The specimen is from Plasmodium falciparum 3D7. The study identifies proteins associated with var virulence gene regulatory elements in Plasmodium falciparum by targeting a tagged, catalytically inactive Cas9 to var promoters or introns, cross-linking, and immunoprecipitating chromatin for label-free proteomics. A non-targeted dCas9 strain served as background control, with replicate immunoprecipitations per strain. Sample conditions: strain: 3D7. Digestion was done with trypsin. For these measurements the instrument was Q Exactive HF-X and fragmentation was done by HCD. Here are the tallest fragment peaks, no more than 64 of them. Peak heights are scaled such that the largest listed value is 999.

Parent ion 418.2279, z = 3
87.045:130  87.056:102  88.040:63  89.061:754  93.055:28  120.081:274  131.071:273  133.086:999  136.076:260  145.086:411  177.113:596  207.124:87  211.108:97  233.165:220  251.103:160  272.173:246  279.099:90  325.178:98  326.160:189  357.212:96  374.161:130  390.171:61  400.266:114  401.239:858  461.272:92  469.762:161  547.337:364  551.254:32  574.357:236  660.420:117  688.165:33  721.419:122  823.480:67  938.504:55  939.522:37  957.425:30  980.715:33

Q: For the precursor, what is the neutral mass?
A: The calculation (m/z − 1.00728) × 3 returns 1251.662 Da.

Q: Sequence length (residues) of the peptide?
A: It has 10 residues.

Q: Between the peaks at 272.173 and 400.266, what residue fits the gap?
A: Delta = 128.093; match: lysine (K) (residue mass 128.095).

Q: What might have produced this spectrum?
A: NSLDYIFKPR, almost certain

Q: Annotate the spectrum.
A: y4 547.337; imm. F 120.081; imm. Y 136.076; y2 272.173; y7^2+ 469.762; y5 660.420; y3 400.266; a1 87.056; y6 823.480; imm. D 88.040; y7 938.504

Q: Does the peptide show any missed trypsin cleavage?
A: None present.

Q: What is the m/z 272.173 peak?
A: m/z 272.173, ion y2, the last 2 residues (PR), charge 1+.